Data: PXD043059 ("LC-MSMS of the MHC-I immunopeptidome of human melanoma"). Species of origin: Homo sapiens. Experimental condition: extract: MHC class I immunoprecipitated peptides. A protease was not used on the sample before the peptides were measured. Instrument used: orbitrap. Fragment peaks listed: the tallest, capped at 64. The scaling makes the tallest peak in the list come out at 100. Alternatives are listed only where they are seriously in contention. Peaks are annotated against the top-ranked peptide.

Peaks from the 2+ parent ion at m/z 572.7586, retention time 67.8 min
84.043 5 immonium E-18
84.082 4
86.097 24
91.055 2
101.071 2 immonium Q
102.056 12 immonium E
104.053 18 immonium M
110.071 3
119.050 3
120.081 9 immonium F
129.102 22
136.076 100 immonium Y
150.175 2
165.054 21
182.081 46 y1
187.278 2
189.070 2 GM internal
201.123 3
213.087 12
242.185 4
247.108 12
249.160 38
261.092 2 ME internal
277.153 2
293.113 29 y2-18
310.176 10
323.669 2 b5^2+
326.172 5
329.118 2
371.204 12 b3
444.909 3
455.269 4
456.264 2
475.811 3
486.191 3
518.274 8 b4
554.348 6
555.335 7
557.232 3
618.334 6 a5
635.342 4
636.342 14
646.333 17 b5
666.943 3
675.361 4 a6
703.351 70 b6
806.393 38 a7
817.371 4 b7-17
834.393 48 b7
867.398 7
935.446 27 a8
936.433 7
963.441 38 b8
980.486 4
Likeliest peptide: RVDFQGMEY
Confidence in the match: 99%
Modified residues: none
Mass error: +0.7 ppm
Matched intensity: 67%
Cleavages seen: 6 of 8
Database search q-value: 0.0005
Stretches of unproven order: R1-D3